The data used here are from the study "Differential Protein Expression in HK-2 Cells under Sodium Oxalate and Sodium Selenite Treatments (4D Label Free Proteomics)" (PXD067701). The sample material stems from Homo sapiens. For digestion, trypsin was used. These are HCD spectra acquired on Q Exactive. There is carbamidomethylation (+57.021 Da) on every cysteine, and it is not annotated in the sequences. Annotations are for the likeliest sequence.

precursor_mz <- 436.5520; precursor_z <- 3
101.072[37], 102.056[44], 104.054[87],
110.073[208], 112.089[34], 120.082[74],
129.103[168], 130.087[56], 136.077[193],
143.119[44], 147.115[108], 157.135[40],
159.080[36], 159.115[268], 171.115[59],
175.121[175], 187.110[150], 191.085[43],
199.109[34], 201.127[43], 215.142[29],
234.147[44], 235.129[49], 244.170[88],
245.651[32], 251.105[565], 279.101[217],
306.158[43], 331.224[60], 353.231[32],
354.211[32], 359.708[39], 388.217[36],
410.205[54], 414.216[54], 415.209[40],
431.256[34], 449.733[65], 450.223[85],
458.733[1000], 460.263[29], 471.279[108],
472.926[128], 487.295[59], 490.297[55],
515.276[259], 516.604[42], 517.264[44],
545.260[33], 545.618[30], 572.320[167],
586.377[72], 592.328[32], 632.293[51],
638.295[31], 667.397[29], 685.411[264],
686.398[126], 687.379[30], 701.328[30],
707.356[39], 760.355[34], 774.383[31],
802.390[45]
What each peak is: 102.056 is imm E, 112.089 is imm R-17, 136.077 is imm Y, 171.115 is internal PT-28, 175.121 is y1, 199.109 is internal PT, 251.105 is a2, 279.101 is b2, 306.158 is y7^3, 331.224 is y2, 410.205 is y6^2, 450.223 is y7-17^2, 458.733 is y7^2, 460.263 is y3, 515.276 is y8^2, 701.328 is b6-18
Best hit: DYIPTEEERR (confidence 0.99)
Modifications: none
Molecular formula: C55H86N16O21
Precursor error: +14.4 ppm
Backbone bonds with an ion: 6 of 9
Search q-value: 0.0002
From protein: OCIA domain-containing protein 1 (OCIAD1, Q9NX40)
Protein positions: 24-33
Organism: Homo sapiens
Measured neutral mass: 1306.634 Da
Residues the ladder does not order: D1-Y2, T5-E7